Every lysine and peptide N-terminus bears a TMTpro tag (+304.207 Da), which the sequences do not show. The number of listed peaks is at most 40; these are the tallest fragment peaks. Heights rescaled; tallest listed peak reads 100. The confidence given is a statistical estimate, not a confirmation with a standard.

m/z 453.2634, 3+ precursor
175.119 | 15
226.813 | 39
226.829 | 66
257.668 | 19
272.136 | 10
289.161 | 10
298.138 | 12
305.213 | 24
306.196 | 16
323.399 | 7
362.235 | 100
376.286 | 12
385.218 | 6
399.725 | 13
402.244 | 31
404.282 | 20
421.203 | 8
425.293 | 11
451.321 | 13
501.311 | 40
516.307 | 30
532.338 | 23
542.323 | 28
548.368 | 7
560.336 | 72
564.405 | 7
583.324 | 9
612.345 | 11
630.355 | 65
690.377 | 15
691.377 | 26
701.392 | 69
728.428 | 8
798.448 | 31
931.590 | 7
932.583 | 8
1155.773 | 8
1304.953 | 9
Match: GPTPAEVLNR [99%]
Elemental formula: C53[13C]7H101N15[15N]2O18 | Error: -0.2 ppm | Source protein: Putative N-acetylneuraminic acid synthetase (neuB, Q6MMF1) | Protein positions: 289-298 | Protein's organism: Bdellovibrio bacteriovorus | Neutral mass: 1356.768 Da
Peaks accounted for:
y1 175.119
y2-NH3 272.136
y2 289.161
internal PAE 298.138
whole tag 305.213
b1 362.235
y3-NH3 385.218
y7(2+) 399.725
y3 402.244
y4 501.311
a3 532.338
b3-H2O 542.323
b3 560.336
y5-H2O 612.345
y5 630.355
y6 701.392
b5 728.428
y7 798.448

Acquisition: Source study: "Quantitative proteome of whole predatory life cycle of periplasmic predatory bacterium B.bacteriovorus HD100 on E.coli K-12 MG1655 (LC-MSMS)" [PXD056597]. Organism: Bdellovibrio bacteriovorus HD100. Recorded for this sample: strain: HD100 and K-12 MG1655; material: cell pellet; genotype: wild type; medium: Ca/HEPES buffer. Enzyme: trypsin. Spectra were acquired on Orbitrap Fusion Lumos.